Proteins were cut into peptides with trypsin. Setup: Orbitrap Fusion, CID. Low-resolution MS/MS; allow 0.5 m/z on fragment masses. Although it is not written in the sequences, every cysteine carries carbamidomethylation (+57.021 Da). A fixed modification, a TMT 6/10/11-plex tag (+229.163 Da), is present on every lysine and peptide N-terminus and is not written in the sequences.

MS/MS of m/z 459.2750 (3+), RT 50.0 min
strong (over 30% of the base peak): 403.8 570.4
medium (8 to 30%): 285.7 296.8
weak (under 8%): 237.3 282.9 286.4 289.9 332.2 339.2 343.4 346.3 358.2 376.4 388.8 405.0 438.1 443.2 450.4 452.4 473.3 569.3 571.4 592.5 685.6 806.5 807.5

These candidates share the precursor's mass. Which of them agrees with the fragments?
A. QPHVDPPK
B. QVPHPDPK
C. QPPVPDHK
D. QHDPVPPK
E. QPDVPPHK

A

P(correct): 99%
Marked peaks:
285.7  y3 2+
296.8  b3 2+
346.3  b4 2+
376.4  y1
403.8  b5 2+
443.2  b6-H2O 2+
473.3  y2
570.4  y3
571.4  y3 isotope
592.5  b3
685.6  y4
806.5  b5
807.5  b5 isotope